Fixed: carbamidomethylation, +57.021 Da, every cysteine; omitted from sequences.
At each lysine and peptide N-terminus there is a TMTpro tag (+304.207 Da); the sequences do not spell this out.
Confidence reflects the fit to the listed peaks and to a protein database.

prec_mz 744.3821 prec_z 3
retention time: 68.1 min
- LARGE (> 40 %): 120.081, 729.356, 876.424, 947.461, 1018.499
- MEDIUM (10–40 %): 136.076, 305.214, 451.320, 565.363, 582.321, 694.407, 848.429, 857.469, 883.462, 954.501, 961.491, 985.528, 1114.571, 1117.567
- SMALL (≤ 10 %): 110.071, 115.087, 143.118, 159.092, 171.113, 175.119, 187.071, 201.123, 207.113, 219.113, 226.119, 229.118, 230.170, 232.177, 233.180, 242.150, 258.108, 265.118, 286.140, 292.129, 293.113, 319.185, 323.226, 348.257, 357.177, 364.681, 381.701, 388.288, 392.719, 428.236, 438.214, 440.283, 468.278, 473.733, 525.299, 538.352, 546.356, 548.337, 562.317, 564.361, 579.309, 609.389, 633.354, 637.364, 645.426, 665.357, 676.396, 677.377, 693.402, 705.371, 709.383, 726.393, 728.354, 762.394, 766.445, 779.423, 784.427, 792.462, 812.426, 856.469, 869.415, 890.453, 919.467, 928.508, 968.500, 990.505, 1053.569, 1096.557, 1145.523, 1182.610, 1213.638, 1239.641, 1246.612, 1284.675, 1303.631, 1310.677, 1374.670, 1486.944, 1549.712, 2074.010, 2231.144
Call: YGGM(ox)FAAVEGAYENK, 99%
Mods: oxidation on M4
Formula: C88[13C]14H153N19[15N]4O30S
Mass error: +0.9 ppm
Bonds covered: 14 of 14
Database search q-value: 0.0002
From protein: Dihydropyrimidinase-related protein 1 (Crmp1, A0A8I6A2Y7)
Species: Rattus norvegicus
Observed mass: 2230.124 Da
Ion assignments: 120.081 immonium F; 136.076 immonium Y; 143.118 int(AV-CO); 171.113 int(AV); 187.071 int(EG); 201.123 int(VE-CO); 219.113 int(FA); 229.118 int(VE); 242.150 int(AAV); 258.108 int(EGA); 265.118 int(YE-CO); 286.140 int(VEG); 292.129 int(GAY); 293.113 int(YE); 305.214 tag ion; 357.177 int(AVEG); 440.283 a1; 451.320 y1; 468.278 b1; 525.299 b2; 548.337 y2-NH3; 565.363 y2; 582.321 b3; 665.357 b4-CH4SO; 676.396 y3-H2O; 677.377 y3-NH3; 694.407 y3; 729.356 b4; 812.426 b5-CH4SO; 848.429 a5; 857.469 y4; 876.424 b5; 883.462 b6-CH4SO; 919.467 a6; 928.508 y5; 947.461 b6; 954.501 b7-CH4SO; 968.500 y6-NH3; 985.528 y6; 990.505 a7; 1018.499 b7; 1053.569 b8-CH4SO; 1096.557 y7-H2O; 1114.571 y7; 1117.567 b8; 1182.610 b9-CH4SO; 1213.638 y8; 1239.641 b10-CH4SO; 1246.612 b9; 1284.675 y9; 1303.631 b10; 1310.677 b11-CH4SO; 1374.670 b11; 2231.144 parent

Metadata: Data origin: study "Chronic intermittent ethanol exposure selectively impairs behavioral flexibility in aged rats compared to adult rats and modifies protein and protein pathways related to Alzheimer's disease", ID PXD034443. Source organism: Rattus norvegicus. Sample conditions: material: hippocampus; time: aged (70 weeks old at start); tmt mix: ethanol gavage and water gavage rats; fraction: 1. Digest: trypsin. Spectra were acquired on Q Exactive HF.